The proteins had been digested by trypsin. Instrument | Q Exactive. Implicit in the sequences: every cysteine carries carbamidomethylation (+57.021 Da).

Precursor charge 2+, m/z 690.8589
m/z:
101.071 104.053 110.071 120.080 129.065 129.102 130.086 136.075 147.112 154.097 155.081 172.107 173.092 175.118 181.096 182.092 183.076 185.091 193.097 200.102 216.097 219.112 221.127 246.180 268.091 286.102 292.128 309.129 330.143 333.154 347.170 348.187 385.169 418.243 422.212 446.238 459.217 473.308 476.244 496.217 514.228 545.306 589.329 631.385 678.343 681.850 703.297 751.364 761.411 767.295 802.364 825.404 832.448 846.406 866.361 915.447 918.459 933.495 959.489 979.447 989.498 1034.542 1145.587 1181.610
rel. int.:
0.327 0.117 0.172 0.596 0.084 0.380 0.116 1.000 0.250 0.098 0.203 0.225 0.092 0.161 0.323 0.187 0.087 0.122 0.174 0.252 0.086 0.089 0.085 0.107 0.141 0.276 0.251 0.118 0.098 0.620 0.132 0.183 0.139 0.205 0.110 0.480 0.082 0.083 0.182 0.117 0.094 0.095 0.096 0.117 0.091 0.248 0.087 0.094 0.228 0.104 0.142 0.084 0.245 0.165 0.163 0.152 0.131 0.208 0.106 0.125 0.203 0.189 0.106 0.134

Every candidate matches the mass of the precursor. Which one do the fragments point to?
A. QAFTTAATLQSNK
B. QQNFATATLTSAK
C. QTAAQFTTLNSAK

Answer: A

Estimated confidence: 99%
Peaks accounted for: y1 (147.11); y3 (348.19); y4 (476.24); y5 (589.33); y7 (761.41); y8 (832.45); y9 (933.50); y10 (1034.54); y11 (1181.61); b2 (200.10); b3 (347.17); y1-H2O (129.10); y1-NH3 (130.09); y4-NH3 (459.22); b2-H2O (182.09); b2-NH3 (183.08); b3-NH3 (330.14); a1 (101.07); a2 (172.11); prec-H2O 2+ (681.85); immonium F (120.08)